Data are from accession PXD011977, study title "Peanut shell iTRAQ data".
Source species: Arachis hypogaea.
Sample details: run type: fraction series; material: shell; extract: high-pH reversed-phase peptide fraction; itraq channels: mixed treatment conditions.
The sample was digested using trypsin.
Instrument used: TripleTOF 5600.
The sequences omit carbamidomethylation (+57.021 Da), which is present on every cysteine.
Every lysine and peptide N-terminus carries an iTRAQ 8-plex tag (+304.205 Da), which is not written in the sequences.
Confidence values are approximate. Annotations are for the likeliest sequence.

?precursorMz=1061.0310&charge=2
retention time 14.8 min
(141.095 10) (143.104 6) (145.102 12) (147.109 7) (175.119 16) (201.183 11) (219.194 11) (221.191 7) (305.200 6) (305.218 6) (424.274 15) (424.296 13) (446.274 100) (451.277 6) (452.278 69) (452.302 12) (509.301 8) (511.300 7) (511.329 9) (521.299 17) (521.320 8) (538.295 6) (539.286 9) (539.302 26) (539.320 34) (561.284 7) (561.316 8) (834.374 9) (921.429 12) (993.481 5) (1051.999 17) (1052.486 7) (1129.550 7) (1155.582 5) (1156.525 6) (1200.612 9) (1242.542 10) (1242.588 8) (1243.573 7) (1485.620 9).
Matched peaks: {"175.119": "y1", "446.274": "y4", "921.429": "y9", "1242.542": "y12", "1485.620": "y15", "452.278": "b1", "539.320": "b2", "1129.550": "b8", "521.299": "b2-H2O", "1051.999": "p-H2O^2+", "1052.486": "p-NH3^2+"}
Candidate sequences:
* FSPGGESYASGSEDGTIR (prob. 0.90)
Formula: C83[13C]7H137N24[15N]O34; Theoretical neutral mass: 2119.9965 Da; Mass error: +24.0 ppm; Share of listed intensity explained: 54%; Bonds covered: 8 of 17; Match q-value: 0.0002; Protein match: Serine-threonine kinase receptor-associated protein (Ahy_A01g000403, A0A444WXJ6); Species: Arachis hypogaea; Residues whose order the peaks leave open: G4-E6, S7-Y8, S10-D14, G15-I17